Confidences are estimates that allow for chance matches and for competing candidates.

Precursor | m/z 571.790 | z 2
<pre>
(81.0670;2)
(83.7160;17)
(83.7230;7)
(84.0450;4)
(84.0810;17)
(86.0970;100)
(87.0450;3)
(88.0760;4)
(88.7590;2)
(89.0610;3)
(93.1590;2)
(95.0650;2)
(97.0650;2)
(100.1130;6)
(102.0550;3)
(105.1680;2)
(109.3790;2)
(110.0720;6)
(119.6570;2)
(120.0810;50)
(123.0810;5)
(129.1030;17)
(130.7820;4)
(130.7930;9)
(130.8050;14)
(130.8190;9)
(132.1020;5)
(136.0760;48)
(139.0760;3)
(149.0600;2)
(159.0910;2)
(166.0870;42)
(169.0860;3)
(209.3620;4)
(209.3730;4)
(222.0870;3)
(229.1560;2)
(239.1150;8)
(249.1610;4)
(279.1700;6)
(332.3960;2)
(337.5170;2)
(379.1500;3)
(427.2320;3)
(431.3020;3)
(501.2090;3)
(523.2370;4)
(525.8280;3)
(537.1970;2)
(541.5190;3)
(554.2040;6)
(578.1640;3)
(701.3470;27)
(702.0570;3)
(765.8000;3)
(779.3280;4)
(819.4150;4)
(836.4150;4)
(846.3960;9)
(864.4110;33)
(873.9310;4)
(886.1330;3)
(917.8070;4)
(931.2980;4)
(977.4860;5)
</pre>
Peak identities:
| m/z | ion |
|---|---|
| 166.09 | y1 +F |
| 279.17 | y2 +I |
| 701.35 | b6 |
| 864.41 | b7 +Y |
| 977.49 | b8 +I |
| 846.40 | b7-H2O |
| 836.42 | a7 |
| 84.05 | Imm-E-H2O |
| 84.08 | Imm-K-NH3 |
| 86.10 | Imm-L/I |
| 102.06 | Imm-E |
| 120.08 | Imm-F |
| 136.08 | Imm-Y |
Likeliest peptide: KTQDVEYIF (confidence 90%)
Elemental formula: C53H79N11O17
Monoisotopic mass: 1141.5655 Da
Cleavages seen: 3 of 8
Organism: Homo sapiens

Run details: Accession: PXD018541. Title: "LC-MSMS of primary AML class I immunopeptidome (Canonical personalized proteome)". Sample organism: Homo sapiens. Experimental condition: material: leukemic blasts; clinical group: acute myeloid leukemia; extract: MHC class I peptides. Protease treatment was omitted before the peptides were measured. The spectra were recorded on Q Exactive HF.